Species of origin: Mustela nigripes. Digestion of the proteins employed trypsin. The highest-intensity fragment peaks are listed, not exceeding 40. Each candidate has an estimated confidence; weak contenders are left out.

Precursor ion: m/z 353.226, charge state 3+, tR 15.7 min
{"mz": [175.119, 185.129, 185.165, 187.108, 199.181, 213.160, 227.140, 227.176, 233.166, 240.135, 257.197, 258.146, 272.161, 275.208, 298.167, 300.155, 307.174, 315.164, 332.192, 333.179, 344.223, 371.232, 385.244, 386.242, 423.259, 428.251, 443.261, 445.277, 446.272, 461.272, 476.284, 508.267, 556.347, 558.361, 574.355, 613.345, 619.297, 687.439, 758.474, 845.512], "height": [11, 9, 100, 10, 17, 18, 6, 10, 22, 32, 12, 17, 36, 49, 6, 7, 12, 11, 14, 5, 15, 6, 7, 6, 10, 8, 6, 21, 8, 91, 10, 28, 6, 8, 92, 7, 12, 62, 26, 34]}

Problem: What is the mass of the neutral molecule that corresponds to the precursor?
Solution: 1056.656 Da, i.e. (m/z − 1.00728) × 3.

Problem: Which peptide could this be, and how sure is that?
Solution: {"LVSALLGEKK": "99%"}

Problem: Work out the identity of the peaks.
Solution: [(275.21, "y2 +KK"), (461.27, "y4 +GE"), (574.36, "y5 +L"), (687.44, "y6 +L"), (344.22, "y6^2+"), (758.47, "y7 +A"), (845.51, "y8 +S"), (423.26, "y8^2+"), (213.16, "b2 +LV"), (371.23, "b4 +SA"), (257.20, "y2-H2O"), (386.24, "y3-H2O"), (443.26, "y4-H2O"), (556.35, "y5-H2O"), (185.17, "a2"), (185.13, "internal AL"), (187.11, "internal VS"), (199.18, "internal LL-CO"), (227.18, "internal LL"), (240.14, "internal EK-H2O"), (258.15, "internal EK"), (272.16, "internal SAL"), (300.16, "internal LGE"), (315.16, "internal GEK"), (385.24, "internal SALL"), (428.25, "internal LGEK")]

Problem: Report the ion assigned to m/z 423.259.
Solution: The ion observed at m/z 423.259 is y8^2+. It represents the last 8 residues (SALLGEKK), charge 2+.

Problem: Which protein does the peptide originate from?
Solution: A-kinase anchor protein 4 (AKAP4, A0A8U0MUB6, Mustela putorius), residues 421 to 430.

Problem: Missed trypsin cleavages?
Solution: Yes, 1; the enzyme did not cut after K9.